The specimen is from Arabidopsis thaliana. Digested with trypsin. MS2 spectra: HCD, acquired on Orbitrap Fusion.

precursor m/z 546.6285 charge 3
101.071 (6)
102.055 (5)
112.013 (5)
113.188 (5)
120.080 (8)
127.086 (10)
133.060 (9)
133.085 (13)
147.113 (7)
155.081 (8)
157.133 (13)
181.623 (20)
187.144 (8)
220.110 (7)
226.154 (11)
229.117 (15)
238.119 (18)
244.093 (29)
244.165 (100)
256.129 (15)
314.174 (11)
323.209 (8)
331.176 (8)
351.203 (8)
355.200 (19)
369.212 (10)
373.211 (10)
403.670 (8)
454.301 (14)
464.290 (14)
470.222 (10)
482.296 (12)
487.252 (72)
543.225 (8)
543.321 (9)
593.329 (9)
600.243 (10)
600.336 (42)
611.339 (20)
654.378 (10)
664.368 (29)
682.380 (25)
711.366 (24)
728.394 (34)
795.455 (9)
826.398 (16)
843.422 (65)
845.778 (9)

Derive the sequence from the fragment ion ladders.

The neutral mass is 1636.864 Da for the 3+ precursor at m/z 546.6285.

y ladder as read from the C-terminus, with water plus a proton (19.018) as the base:
y1 147.113: +128.095 = K
y2 244.165: +97.052 = P
y3 373.211: +129.046 = E
y4 487.252: +114.041 = N
y5 600.336: +113.084 = L/I
y6 728.394: +128.058 = Q
y7 843.422: +115.028 = D
From: last y ion; to: whole peptide (MH+); difference: 794.45 = a gap of unknown composition

We read the b series from the N-terminus, starting from a proton (1.007):
b2 155.081: +154.074 = a gap consistent with G + P
b3 256.129: +101.048 = T
b4 369.212: +113.083 = L/I
b5 482.296: +113.084 = L/I
b6 611.339: +129.043 = E
b7 682.380: +71.041 = A
b8 795.455: +113.075 = L/I

Result: [154.074]TLLEALDQLNEPK, incomplete where a mass is shown. L = Leu or Ile.

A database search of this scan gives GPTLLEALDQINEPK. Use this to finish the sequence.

Gap 154.074 -> GP (154.074)
Calculated mass 1636.867 Da; observed 1636.864 Da.

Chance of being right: 0.99
Matched peaks: y1 = 147.113, y2 = 244.165, y3 = 373.211, y4 = 487.252, y5 = 600.336, y6 = 728.394, y7 = 843.422, b2 = 155.081, b3 = 256.129, b4 = 369.212, b5 = 482.296, b6 = 611.339, b7 = 682.380, b8 = 795.455, y2-H2O = 226.154, y3-H2O = 355.200, y4-NH3 = 470.222, y6-NH3 = 711.366, y7-NH3 = 826.398, b3-H2O = 238.119, b4-H2O = 351.203, b5-H2O = 464.290, b6-H2O = 593.329, b7-H2O = 664.368, a2 = 127.086, a5 = 454.301, a7 = 654.378, int(LD) = 229.117, int(DQ) = 244.093, Imm-Q = 101.071, Imm-E = 102.055